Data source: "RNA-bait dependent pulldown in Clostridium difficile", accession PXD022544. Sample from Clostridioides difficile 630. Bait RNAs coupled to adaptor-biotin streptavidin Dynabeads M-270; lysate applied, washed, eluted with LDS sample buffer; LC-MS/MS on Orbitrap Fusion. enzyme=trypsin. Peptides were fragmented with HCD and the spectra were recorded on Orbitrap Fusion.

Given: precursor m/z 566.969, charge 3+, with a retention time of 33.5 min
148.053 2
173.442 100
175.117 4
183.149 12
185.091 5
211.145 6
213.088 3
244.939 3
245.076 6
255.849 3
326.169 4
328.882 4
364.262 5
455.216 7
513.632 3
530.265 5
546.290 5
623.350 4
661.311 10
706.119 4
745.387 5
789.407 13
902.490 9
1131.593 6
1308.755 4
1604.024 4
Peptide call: [+26.0157]-IADELTQLKDEIER
Reliability: 85%
Lower-ranked matches: something else (15%)
Modifications: an acetaldehyde adduct on the N-terminus; Theoretical neutral mass: 1697.8836 Da; Intensity explained: 32%; Bonds covered: 9 of 13; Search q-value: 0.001; Protein match: Flagellin (fliC, Q18CX7); Precursor neutral mass: 1697.885 Da
What each peak is:
148.053 2 none
173.442 100 none
175.117 4 y1
183.149 12 a2
185.091 5 none
211.145 6 b2
213.088 3 none
244.939 3 none
245.076 6 none
255.849 3 none
326.169 4 b3
328.882 4 none
364.262 5 none
455.216 7 b4
513.632 3 none
530.265 5 none
546.290 5 y4
623.350 4 none
661.311 10 y5
706.119 4 none
745.387 5 none
789.407 13 y6
902.490 9 y7
1131.593 6 y9
1308.755 4 none
1604.024 4 none